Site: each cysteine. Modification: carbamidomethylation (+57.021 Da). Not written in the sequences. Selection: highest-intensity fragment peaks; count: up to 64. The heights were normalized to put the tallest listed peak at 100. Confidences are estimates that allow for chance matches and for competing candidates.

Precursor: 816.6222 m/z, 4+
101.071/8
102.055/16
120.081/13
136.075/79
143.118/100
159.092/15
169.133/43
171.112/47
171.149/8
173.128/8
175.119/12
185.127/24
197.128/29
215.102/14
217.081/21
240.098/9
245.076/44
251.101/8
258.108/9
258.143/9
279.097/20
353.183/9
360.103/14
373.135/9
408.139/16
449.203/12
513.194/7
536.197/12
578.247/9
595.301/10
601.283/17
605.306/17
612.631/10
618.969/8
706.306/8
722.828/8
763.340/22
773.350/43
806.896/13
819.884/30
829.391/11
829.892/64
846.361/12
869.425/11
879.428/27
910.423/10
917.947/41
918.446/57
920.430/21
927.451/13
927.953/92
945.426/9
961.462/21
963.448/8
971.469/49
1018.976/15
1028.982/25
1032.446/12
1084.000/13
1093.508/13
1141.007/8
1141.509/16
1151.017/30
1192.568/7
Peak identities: immonium Q at 101.071 | immonium E at 102.055 | immonium Y at 136.075 | a2 at 143.118 | immonium W at 159.092 | internal-PV-CO at 169.133 | b2 at 171.112 | y1 at 185.127 | internal-PV at 197.128 | internal-VD at 215.102 | internal-DE-CO at 217.081 | internal-EQ-H2O at 240.098 | internal-DE at 245.076 | internal-YD-CO at 251.101 | internal-EQ at 258.108 | internal-GTV at 258.143 | internal-YD at 279.097 | internal-DED at 360.103 | internal-DEQ at 373.135 | internal-YDE at 408.139 | b4 at 449.203 | internal-YDEQ at 536.197 | b5 at 578.247 | y8^2+ at 601.283 | y4 at 605.306 | y14^3+ at 618.969 | b6 at 706.306 | y10^2+ at 722.828 | y11^2+ at 773.350 | y12^2+ at 829.892 | b8-H2O at 846.361 | y13^2+ at 879.428 | y6 at 920.430 | y14^2+ at 927.953 | b9-H2O at 945.426 | b9 at 963.448 | y15^2+ at 971.469 | y16^2+ at 1028.982 | y17^2+ at 1093.508 | y18^2+ at 1151.017
Proposed sequence: AVYDEQGTVDEDSPVLTQDR(+10)DWEAYWR(+10)
Certainty: very high
Could also be: none
Modifications: a heavy SILAC label on R20 and a heavy SILAC label on R27
Elemental formula: C130[13C]12H203N29[15N]8O51
Theoretical neutral mass: 3262.4594 Da
Error: +0.1 ppm
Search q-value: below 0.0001
Residues whose order the peaks leave open: A1-V2, Y3-D4, G7-V9, Q18-D19, R20-D21, W22-E23, A24-W26

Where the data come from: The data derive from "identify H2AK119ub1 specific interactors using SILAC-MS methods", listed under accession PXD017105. The sample was taken from Homo sapiens. Protein digestion was performed with trypsin. The peptide ions were fragmented by HCD; the mass spectrometer was Q Exactive.